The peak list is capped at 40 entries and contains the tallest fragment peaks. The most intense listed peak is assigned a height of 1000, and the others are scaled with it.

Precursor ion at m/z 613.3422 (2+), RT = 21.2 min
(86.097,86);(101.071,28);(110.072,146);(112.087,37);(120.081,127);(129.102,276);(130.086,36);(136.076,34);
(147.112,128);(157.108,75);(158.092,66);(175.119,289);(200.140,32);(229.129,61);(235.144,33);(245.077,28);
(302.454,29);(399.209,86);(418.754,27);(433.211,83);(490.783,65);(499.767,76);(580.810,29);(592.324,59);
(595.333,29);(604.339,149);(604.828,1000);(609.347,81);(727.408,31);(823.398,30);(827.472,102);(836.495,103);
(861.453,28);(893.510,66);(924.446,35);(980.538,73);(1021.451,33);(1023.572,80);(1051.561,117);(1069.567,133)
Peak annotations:
y1 +R 175.119
y9 827.472
y12 +GGQ 1069.567
b4 399.209
b6 +PI 609.347
b12 1051.561
y1-H2O 157.108
y1-NH3 158.092
y2-NH3 229.129
b6-NH3 592.324
a12 1023.572
parent-H2O(2+) 604.339
parent-NH3(2+) 604.828
immonium L/I 86.097
immonium Q 101.071
immonium R-NH3 112.087
Matches: {"RGGQPIGGLGSAR": "99%"}
Chemical formula: C50H88N20O16 | Calculated mass: 1224.6687 Da | Precursor mass error: +0.9 ppm | Explained intensity: 61% | Bonds covered: 4 of 12 | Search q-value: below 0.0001

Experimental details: Organism(s): Nasonia vitripennis. Proteins were proteolysed with trypsin. MS used: Q Exactive HF.